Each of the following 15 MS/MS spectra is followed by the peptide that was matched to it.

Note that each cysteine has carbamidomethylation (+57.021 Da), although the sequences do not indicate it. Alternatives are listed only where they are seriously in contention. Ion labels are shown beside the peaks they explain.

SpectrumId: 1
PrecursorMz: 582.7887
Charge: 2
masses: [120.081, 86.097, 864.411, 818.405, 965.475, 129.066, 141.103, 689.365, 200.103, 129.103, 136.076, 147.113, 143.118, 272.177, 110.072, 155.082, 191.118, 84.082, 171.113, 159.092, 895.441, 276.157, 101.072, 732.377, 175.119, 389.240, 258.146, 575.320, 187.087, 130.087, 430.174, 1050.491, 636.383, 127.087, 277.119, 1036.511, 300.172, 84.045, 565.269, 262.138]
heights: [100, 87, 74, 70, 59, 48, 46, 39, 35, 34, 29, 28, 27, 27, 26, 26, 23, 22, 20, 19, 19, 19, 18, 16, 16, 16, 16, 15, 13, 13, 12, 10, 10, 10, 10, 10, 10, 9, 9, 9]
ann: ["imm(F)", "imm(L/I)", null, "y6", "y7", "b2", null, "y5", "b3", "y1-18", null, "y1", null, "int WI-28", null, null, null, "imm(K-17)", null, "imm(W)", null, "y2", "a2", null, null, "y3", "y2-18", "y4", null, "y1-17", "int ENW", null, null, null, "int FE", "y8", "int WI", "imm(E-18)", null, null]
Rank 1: AGAFENWIEK
Confidence in the match: 99%
Also possible: nothing close
PTMs: none
Explained intensity: 65%
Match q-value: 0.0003
Taxon: Enterobacter cloacae

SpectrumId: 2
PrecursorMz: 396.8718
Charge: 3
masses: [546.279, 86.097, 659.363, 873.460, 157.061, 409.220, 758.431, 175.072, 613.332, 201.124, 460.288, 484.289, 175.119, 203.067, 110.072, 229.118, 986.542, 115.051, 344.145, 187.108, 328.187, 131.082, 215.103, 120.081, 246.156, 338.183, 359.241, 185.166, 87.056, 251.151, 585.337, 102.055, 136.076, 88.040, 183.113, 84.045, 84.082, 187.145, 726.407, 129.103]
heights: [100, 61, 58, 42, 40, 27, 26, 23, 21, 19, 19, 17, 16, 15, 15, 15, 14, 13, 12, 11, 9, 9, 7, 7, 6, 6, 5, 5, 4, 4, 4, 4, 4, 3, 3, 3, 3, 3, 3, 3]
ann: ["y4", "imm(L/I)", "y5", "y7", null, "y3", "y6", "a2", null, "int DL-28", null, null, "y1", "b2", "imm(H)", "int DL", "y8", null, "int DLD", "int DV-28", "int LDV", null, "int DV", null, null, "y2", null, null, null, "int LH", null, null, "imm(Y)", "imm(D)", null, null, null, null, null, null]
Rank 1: SDLDVLHAYR
Confidence in the match: 99%
Also possible: nothing close
PTMs: none
Explained intensity: 74%
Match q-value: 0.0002

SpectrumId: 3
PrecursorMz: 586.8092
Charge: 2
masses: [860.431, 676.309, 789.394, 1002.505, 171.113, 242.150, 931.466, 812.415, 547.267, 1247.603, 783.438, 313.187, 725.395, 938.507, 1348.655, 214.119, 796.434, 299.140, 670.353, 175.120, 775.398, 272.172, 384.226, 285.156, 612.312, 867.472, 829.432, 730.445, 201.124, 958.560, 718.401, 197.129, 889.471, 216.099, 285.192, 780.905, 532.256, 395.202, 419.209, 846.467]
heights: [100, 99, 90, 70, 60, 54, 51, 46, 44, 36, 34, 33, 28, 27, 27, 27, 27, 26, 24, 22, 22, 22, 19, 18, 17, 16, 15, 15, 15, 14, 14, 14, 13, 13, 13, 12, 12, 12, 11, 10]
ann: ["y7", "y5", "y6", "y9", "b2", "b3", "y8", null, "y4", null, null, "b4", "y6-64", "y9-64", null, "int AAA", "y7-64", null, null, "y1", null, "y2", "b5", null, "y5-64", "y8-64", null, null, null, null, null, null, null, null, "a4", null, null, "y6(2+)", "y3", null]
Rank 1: AVAAALEQM(ox)PR
Confidence in the match: 99%
Also possible: nothing close
PTMs: oxidation on M9
Explained intensity: 69%
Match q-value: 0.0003

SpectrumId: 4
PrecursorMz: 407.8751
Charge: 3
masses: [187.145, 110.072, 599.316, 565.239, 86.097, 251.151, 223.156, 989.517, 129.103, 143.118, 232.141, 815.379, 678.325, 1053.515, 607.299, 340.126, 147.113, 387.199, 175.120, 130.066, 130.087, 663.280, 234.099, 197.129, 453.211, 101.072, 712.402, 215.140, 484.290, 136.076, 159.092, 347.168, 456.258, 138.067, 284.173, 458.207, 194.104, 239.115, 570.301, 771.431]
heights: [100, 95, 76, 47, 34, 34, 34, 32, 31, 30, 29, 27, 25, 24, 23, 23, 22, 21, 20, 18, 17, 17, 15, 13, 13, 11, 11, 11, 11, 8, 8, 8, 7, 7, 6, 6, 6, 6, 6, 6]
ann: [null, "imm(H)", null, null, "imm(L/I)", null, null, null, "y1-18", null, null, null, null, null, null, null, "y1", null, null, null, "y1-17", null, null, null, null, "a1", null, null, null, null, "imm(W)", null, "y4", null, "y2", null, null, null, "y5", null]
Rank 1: QLHSWNATHK
Confidence in the match: 90%
Also possible: nothing close
PTMs: none
Explained intensity: 25%
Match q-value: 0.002

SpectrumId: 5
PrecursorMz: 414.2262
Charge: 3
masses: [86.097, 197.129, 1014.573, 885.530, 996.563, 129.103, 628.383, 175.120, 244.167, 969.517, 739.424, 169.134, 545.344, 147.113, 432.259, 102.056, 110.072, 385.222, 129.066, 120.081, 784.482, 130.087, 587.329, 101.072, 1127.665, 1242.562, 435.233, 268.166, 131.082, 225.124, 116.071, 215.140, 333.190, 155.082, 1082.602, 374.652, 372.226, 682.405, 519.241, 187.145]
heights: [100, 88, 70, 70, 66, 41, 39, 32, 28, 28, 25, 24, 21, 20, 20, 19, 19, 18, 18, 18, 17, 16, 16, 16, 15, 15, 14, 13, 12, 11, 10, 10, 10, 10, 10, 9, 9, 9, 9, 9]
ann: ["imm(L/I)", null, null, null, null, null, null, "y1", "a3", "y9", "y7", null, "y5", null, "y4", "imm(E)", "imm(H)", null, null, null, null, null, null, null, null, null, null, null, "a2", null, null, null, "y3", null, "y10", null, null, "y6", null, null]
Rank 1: GTLTEGHLVSAR
Confidence in the match: 99%
Also possible: nothing close
PTMs: none
Explained intensity: 33%
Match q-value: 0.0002
Taxon: Enterobacter cloacae

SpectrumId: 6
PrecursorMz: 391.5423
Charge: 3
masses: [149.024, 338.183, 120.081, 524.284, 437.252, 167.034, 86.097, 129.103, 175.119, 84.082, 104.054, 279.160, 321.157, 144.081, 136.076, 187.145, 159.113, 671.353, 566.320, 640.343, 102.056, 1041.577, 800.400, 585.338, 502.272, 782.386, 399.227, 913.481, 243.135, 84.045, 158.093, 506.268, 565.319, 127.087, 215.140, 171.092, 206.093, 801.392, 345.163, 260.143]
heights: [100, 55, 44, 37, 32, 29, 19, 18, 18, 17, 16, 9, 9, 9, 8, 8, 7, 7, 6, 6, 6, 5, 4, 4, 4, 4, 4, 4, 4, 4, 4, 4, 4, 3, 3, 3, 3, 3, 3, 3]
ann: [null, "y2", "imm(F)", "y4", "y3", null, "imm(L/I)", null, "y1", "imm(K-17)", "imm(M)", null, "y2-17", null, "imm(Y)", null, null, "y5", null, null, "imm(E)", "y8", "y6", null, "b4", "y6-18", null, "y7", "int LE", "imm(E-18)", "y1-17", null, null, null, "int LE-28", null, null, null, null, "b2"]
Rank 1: MKLEFSVYR
Confidence in the match: 99%
Also possible: nothing close
PTMs: none
Explained intensity: 58%
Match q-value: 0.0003
Taxon: Enterobacter cloacae

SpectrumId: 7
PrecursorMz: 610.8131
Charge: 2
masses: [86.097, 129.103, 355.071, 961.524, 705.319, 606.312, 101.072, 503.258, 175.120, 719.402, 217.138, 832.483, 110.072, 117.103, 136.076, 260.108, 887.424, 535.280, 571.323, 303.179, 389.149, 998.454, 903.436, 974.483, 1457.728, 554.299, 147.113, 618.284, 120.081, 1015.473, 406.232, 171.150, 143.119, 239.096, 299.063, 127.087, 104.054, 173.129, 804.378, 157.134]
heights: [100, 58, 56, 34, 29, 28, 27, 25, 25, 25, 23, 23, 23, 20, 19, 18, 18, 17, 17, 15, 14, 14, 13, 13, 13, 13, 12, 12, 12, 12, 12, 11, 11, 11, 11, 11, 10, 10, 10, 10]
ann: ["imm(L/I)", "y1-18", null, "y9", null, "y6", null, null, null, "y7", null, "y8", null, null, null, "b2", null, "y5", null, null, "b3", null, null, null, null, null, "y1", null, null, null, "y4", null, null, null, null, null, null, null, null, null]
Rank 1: VCELIAETSAK
Confidence in the match: 99%
Also possible: nothing close
PTMs: only the fixed ones
Explained intensity: 41%
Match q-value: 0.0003

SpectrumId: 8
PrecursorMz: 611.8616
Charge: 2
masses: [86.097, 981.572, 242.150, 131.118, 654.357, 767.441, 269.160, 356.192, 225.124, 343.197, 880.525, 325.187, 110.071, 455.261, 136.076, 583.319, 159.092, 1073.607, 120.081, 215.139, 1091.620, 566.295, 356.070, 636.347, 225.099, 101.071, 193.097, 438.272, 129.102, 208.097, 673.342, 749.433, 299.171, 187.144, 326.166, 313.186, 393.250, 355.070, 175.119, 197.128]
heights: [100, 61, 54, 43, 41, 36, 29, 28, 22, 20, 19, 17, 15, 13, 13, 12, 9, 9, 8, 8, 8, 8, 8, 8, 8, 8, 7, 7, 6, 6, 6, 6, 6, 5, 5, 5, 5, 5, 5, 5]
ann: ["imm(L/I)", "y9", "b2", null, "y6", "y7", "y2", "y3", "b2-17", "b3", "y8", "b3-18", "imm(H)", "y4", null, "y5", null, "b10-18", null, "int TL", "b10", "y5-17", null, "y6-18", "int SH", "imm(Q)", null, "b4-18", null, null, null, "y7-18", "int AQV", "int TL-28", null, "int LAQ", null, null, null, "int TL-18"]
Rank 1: LQTLLAQVSHL
Confidence in the match: 99%
Also possible: nothing close
PTMs: none
Explained intensity: 81%
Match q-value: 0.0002
Taxon: Enterobacter cloacae

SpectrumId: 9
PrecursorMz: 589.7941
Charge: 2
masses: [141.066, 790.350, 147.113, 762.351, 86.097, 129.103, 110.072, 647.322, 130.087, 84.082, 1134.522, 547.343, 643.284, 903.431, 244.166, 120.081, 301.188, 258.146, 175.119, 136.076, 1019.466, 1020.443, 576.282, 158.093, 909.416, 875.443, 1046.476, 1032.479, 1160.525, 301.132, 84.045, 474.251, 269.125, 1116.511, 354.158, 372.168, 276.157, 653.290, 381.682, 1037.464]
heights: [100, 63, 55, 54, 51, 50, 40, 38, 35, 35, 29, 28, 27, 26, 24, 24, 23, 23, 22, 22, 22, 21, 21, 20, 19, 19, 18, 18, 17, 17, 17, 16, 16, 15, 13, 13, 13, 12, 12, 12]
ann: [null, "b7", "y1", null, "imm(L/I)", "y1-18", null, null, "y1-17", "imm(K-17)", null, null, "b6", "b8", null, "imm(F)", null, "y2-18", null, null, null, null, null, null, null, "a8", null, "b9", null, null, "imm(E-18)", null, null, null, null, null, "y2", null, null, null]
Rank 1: ADRDANFIEK
Confidence in the match: 90%
Also possible: nothing close
PTMs: none
Explained intensity: 41%
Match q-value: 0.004

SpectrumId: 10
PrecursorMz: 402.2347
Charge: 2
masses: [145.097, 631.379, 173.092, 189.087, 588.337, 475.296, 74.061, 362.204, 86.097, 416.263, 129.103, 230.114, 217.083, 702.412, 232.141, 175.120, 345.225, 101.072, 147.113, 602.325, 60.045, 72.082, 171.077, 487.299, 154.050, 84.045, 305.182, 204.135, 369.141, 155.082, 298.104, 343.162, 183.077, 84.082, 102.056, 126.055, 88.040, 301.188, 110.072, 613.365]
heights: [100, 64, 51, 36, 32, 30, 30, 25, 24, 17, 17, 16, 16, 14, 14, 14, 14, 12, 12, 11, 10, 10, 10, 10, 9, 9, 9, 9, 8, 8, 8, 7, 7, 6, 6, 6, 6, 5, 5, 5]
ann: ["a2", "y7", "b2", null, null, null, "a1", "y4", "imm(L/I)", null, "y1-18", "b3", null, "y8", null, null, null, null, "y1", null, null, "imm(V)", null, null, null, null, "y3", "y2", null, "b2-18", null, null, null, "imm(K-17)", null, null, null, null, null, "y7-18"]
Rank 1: TAGVIGTGK
Confidence in the match: 99%
Also possible: nothing close
PTMs: none
Explained intensity: 57%
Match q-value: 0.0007

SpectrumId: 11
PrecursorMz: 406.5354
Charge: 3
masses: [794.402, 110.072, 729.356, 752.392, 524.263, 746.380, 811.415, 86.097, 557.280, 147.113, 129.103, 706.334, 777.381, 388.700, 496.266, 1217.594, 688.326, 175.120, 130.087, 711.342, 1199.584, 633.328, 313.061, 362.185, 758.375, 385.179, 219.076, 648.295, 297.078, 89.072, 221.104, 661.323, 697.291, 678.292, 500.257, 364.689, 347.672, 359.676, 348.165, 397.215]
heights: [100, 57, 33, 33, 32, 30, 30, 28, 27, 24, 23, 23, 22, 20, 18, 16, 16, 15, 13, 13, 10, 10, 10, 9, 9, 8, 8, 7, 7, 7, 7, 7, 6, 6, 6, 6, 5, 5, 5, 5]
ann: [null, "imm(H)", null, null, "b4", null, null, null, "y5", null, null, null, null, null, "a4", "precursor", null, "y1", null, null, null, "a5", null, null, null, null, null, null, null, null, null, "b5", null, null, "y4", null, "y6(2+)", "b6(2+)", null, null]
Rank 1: RYGFHGTSHR
Confidence in the match: 90%
Also possible: nothing close
PTMs: none
Explained intensity: 28%
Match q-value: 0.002
Taxon: Enterobacter cloacae

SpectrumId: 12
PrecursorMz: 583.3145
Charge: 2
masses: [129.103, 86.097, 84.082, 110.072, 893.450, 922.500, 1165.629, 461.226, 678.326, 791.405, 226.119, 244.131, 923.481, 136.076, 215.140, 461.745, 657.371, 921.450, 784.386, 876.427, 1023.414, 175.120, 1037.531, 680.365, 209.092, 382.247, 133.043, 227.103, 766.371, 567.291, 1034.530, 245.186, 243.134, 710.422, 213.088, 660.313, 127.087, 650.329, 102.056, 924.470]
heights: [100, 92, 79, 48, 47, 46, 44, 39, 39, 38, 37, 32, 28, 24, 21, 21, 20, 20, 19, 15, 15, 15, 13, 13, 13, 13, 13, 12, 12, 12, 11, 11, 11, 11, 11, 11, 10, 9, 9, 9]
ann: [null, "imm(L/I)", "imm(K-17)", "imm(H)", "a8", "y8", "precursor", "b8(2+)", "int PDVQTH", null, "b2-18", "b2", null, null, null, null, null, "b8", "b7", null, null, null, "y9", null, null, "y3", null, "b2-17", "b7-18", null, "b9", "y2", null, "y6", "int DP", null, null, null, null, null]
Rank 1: KDPDVQTHIL
Confidence in the match: 99%
Also possible: nothing close
PTMs: none
Explained intensity: 61%
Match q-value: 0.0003

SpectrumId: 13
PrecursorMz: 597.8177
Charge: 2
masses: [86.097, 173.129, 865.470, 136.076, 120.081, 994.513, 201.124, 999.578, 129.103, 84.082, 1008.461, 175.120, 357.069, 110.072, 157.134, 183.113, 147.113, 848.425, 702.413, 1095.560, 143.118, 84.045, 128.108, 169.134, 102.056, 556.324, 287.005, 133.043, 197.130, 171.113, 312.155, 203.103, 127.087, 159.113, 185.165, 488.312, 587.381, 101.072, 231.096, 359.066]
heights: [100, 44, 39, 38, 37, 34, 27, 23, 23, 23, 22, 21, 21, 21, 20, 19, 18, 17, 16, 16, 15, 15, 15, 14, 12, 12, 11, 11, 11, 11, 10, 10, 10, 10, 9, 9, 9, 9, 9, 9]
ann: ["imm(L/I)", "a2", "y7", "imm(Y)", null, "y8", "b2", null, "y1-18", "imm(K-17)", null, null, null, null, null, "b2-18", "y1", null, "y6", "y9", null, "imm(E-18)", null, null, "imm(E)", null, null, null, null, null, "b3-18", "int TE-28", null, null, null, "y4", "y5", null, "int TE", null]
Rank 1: VTEYDVELVK
Confidence in the match: 99%
Also possible: nothing close
PTMs: none
Explained intensity: 59%
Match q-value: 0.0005

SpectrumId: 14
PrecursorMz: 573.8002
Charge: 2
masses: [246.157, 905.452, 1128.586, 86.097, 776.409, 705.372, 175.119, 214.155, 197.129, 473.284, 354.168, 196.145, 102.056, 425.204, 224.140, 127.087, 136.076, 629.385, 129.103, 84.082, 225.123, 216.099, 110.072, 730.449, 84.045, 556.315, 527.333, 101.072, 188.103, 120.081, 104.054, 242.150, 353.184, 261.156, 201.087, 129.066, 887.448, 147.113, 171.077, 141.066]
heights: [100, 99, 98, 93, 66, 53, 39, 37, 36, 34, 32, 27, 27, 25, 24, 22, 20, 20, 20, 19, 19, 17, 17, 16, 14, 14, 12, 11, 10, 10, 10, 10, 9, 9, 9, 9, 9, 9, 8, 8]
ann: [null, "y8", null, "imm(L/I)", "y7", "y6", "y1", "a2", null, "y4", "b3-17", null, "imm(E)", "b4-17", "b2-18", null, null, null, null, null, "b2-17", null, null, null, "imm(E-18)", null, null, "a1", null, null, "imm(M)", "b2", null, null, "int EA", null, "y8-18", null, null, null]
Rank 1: QLEAMTGLQR
Confidence in the match: 99%
Also possible: nothing close
PTMs: none
Explained intensity: 54%
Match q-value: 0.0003
Taxon: Enterobacter cloacae

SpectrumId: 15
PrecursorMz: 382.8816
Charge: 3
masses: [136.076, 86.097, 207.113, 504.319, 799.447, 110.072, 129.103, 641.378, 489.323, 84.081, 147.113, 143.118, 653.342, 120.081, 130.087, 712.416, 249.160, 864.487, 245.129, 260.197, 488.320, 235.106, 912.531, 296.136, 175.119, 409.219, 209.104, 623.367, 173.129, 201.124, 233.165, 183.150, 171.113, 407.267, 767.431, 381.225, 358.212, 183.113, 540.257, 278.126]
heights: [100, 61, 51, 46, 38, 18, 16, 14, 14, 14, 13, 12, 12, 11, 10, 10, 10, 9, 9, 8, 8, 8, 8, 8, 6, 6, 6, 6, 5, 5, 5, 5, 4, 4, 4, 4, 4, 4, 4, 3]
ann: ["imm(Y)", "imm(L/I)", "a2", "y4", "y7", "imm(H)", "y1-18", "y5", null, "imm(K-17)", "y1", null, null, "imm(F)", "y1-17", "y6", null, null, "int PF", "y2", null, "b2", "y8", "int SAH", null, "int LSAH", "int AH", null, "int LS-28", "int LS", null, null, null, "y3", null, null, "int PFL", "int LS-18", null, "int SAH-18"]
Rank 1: AYLSAHPFLK
Confidence in the match: 99%
Also possible: nothing close
PTMs: none
Explained intensity: 82%
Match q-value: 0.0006
Taxon: Enterobacter cloacae

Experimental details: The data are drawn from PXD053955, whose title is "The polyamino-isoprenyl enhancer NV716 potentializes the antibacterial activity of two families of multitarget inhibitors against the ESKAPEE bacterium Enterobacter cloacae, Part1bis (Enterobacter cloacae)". The sample was obtained from Enterobacter cloacae. Digestion of the proteins employed trypsin. Spectra were acquired on Q Exactive Plus. Note that fragments of known charge are reported as if singly charged.